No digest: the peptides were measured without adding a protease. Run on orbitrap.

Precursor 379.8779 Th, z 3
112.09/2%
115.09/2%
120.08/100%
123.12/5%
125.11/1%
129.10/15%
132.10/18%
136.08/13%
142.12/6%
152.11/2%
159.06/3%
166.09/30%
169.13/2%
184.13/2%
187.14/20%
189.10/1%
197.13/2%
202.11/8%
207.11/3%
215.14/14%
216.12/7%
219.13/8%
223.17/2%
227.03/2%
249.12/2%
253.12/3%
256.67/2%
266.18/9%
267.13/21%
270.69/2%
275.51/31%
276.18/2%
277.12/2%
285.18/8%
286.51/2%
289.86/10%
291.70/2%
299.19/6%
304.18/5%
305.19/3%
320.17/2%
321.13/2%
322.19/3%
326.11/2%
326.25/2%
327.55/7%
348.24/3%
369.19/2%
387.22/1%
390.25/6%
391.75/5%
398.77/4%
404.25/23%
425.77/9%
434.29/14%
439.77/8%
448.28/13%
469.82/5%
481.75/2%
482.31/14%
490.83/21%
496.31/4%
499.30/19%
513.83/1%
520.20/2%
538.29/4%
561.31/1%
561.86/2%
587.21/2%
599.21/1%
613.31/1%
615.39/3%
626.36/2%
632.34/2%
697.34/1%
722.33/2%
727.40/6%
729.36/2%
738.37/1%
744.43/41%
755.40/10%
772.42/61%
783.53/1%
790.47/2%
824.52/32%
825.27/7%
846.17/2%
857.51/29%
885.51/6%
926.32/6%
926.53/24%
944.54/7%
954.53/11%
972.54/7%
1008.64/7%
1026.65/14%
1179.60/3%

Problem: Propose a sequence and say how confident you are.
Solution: KRRAMELSF
Conf.: confident, 99%

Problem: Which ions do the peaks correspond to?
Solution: y1 = 166.09 | y2 = 253.12 | b4 2+ = 256.67 | b5 2+ = 322.19 | b6 = 772.42 | b7 = 885.51 | b8 = 972.54 | b5-NH3 = 626.36 | b6-NH3 = 755.40 | b8-H2O = 954.53 | a6 = 744.43 | a7 = 857.51 | a8 = 944.54 | Imm-R-NH3 = 112.09 | Imm-F = 120.08